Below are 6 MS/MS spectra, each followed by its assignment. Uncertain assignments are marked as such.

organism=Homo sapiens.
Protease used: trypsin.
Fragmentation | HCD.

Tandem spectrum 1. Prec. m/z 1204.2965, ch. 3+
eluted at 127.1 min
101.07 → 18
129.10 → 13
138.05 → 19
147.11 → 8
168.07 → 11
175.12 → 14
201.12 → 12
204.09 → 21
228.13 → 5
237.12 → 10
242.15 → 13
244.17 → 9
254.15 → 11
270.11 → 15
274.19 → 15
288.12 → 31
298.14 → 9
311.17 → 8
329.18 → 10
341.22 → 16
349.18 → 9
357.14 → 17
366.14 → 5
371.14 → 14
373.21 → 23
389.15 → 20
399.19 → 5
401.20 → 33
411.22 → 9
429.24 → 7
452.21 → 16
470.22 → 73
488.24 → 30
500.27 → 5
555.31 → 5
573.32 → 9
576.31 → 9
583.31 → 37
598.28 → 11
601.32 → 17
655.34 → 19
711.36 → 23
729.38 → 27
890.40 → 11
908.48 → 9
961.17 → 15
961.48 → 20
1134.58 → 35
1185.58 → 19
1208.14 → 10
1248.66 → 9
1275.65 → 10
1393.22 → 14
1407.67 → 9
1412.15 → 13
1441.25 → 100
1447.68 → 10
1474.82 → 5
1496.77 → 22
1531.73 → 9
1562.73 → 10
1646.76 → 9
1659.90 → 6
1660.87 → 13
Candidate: ATDLSIQPPSADLEVQAGQVDVKLPEGPVPEGAGPK via the M+1 peak (fairly high)
Modifications: none
Calculated monoisotopic mass: 3608.8574 Da
Cleavages seen: 12 of 35
Species: Homo sapiens
Measured neutral mass: 3609.868 Da (M+1 peak)
Annotation:
y29^2	1441.25
b5-H2O	470.22
b6-H2O	583.31
y12	1134.58
b4	401.20
b3	288.12
b5	488.24
b7	729.38
b7-H2O	711.36
a4	373.21
y30-NH3^2	1496.77
y7	655.34
Q immonium	101.07
b6	601.32
b3-H2O	270.11
y1-H2O	129.10
int(IQ)	242.15
int(LS)	201.12
int(GPV)	254.15
int(SIQ)	329.18
y2	244.17
y10	908.48
a6	573.32
int(SIQ-H2O)	311.17
y1	147.11
y5	429.24
int(VQ)	228.13
y15	1474.82

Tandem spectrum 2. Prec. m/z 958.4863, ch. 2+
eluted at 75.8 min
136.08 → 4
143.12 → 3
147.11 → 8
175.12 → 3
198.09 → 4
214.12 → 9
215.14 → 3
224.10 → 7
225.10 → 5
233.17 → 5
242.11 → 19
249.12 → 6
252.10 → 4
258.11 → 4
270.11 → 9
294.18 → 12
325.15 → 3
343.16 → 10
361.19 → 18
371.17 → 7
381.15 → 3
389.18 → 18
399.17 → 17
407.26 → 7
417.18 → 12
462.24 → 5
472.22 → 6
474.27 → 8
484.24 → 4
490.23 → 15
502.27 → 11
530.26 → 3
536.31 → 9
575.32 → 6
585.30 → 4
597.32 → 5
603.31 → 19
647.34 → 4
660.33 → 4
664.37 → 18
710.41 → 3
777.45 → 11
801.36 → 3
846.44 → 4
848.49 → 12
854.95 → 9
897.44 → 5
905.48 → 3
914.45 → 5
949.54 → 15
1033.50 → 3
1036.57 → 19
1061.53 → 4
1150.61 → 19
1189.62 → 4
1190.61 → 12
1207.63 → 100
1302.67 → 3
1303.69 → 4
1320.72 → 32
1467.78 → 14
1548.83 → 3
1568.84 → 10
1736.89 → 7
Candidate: (ac)-M(ox)ASTFIGNSTAIQELFK (fairly high)
Modifications: acetylation on the N-terminus and oxidation on M1
Calculated monoisotopic mass: 1914.9397 Da
Cleavages seen: 14 of 16
Species: Homo sapiens
Measured neutral mass: 1914.958 Da
Annotation:
y11	1207.63
y12	1320.72
y9	1036.57
y10	1150.61
y5	664.37
y8	949.54
y13	1467.78
y2	294.18
y7	848.49
y11-NH3	1190.61
y6	777.45
y14	1568.84
y4	536.31
y16-H2O^2	854.95
y1	147.11
y3	407.26
int(TF)	249.12
y5-NH3	647.34
y12-NH3	1303.69
int(QE)	258.11
y11-H2O	1189.62

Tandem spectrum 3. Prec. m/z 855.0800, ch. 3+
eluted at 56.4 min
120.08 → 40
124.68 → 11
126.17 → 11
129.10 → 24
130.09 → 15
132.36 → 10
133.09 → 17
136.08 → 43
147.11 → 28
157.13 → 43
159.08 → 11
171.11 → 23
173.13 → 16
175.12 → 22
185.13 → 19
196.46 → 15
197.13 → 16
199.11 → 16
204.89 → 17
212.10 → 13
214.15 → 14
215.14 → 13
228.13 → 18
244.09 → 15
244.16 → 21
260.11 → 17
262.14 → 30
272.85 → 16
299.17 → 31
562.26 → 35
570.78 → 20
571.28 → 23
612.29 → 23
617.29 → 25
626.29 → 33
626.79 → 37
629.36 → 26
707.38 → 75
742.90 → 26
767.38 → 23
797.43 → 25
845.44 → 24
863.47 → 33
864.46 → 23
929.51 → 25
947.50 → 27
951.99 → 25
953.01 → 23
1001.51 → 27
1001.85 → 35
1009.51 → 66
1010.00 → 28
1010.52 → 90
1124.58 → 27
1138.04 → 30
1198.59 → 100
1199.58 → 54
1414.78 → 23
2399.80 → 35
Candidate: TPGTWNHITDQ(deam)IGMFSFTGLNPK (low) or TPGTWN(deam)HITDQIGMFSFTGLNPK (very low) or TPGTWNHITDQIGMFSFTGLNPK via the M+1 peak (very low)
Species: Homo sapiens
Measured neutral mass: 2562.218 Da
Annotation, assuming the first:
y11	1198.59
y9	1010.52
F immonium	120.08
b11^2	626.79
b10^2	562.26
y8	863.47
y1	147.11
y6	629.36
y8-H2O	845.44
y1-H2O	129.10
y10^2	571.28
a2	171.11
y2	244.16
a3	228.13
b2	199.11
y1-NH3	130.09

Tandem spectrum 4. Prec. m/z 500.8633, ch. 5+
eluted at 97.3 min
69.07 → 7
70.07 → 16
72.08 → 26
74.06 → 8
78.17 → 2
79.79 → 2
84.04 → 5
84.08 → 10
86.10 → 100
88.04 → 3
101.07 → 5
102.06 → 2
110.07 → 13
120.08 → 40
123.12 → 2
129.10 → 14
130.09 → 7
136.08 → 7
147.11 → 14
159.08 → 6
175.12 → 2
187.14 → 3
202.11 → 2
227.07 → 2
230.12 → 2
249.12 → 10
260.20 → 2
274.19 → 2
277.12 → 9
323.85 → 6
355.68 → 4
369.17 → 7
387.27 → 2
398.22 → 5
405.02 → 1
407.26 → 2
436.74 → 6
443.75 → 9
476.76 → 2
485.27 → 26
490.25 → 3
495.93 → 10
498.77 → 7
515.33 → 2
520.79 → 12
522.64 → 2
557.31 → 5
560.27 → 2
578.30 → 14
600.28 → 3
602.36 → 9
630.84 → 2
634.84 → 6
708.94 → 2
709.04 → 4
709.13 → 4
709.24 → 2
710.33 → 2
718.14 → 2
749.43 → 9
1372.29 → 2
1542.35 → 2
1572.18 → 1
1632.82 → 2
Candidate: FETSKYYVTIIDAPGHRDFIK (high)
Modifications: none
Calculated monoisotopic mass: 2499.2798 Da
Cleavages seen: 10 of 20
Measured neutral mass: 2499.280 Da
Annotation:
L/I immonium	86.10
F immonium	120.08
V immonium	72.08
y8^2	485.27
P immonium	70.07
y1-H2O	129.10
y10^2	578.30
y1	147.11
H immonium	110.07
y9^2	520.79
K-NH3 immonium	84.08
a2	249.12
b2	277.12
y1^2	74.06
Y immonium	136.08
y1-NH3	130.09
y8^3	323.85
y11^2	634.84
y7^2	436.74
E-H2O immonium	84.04
D immonium	88.04
int(PGHRDF)	710.33
E immonium	102.06
y8-NH3^2	476.76
y2	260.20
y3	407.26
b9^2	560.27

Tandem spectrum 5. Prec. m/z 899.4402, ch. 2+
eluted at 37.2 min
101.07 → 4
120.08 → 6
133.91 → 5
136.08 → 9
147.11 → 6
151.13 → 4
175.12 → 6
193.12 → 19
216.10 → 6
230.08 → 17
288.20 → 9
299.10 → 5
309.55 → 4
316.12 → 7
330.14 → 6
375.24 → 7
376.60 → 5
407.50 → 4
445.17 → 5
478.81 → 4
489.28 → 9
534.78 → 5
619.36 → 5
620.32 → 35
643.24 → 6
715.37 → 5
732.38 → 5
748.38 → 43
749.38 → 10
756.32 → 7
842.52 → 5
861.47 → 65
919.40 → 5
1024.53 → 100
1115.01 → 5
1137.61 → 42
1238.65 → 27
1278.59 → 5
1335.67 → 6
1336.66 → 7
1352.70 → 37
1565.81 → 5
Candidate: DNSKNTLYLQMNSLR via the M+1 peak (low) or DNSKN(deam)TLYLQMNSLR (very low)
Measured neutral mass: 1796.866 Da (M+1 peak)
Annotation, assuming the first:
y8	1024.53
y7	861.47
y6	748.38
y9	1137.61
y11	1352.70
y5	620.32
y10	1238.65
b2	230.08
Y immonium	136.08
y4	489.28
y2	288.20
y3	375.24
y11-NH3	1335.67
int(NT)	216.10
y1	175.12
b3-H2O	299.10
y12-NH3^2	732.38
Q immonium	101.07

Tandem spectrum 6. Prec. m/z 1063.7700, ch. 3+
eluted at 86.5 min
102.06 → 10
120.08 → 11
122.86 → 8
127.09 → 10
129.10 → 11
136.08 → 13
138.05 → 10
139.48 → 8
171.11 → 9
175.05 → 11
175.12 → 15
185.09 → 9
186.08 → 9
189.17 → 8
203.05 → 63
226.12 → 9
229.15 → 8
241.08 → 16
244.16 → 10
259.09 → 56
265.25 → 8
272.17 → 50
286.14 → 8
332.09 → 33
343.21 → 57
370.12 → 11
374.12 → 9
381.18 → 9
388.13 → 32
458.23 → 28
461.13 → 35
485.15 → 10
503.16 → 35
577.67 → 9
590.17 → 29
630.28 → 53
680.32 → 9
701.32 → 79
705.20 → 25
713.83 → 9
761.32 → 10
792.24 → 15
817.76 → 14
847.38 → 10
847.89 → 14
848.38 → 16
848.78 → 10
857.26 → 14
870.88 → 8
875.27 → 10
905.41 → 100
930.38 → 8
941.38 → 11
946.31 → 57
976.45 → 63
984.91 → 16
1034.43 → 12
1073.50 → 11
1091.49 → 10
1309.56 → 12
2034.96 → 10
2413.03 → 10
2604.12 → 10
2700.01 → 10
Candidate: (ac)-M(ox)C(cam)EEETTALVC(cam)DNGSGLC(cam)KAGFAGDDAPR (fairly high)
Modifications: acetylation on the N-terminus, oxidation on M1, carbamidomethylation on C2, carbamidomethylation on C11 and carbamidomethylation on C18
Calculated monoisotopic mass: 3188.3155 Da
Cleavages seen: 9 of 28
Species: Homo sapiens
Measured neutral mass: 3188.288 Da
Annotation:
y9	905.41
y7	701.32
y10	976.45
y3	343.21
y6	630.28
y2	272.17
int(EEE)	388.13
y4	458.23
y8	848.38
y1	175.12
F immonium	120.08
int(EEE-H2O)	370.12
E immonium	102.06
y13-H2O^2	680.32